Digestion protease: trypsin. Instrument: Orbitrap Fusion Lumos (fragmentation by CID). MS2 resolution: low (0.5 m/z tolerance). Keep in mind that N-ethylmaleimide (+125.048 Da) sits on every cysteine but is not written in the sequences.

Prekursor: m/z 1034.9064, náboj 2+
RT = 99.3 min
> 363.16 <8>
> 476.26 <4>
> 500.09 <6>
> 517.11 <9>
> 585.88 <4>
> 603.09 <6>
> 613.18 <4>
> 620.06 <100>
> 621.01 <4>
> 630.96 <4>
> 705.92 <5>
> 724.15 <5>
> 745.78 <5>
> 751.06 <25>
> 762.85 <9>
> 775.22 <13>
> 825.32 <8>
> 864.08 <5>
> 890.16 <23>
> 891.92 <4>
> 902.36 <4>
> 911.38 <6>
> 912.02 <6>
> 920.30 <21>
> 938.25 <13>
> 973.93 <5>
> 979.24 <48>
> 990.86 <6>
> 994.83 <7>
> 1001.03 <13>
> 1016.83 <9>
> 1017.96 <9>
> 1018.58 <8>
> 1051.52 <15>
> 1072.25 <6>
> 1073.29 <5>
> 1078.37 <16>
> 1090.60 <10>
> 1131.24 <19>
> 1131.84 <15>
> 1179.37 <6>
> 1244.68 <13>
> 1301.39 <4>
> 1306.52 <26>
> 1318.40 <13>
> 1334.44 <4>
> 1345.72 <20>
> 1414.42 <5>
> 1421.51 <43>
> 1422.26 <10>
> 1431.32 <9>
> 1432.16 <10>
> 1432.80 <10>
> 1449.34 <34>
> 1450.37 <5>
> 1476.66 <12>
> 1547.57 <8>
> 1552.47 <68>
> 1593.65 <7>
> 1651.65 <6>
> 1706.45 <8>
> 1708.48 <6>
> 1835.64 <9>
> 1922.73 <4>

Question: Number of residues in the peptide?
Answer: 16 residues.

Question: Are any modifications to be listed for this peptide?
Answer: None.

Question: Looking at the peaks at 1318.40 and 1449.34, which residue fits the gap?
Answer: The separation is 130.94, consistent with methionine (M) at residue mass 131.04.

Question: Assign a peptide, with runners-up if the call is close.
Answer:
- MDNGVMDCVCMPGYQR | very high

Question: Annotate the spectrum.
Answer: 620.06 is y5+, 751.06 is y6+, 979.24 is y7+, 1078.37 is y8+, 1306.52 is y9+, 1421.51 is y10+, 1552.47 is y11+, 1651.65 is y12+, 1708.48 is y13+, 912.02 is y14++, 517.11 is b5+, 1318.40 is b10+, 1449.34 is b11+, 603.09 is y5-NH3+, 500.09 is b5-NH3+, 630.96 is b6-NH3+, 1072.25 is b9-H2O+, 1301.39 is b10-NH3+, 1431.32 is b11-H2O+, 621.01 is y5+ M+1, 1450.37 is b11+ M+1

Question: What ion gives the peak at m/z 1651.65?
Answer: m/z 1651.65, ion y12+, the last 12 residues (VMDCVCMPGYQR), charge 1+.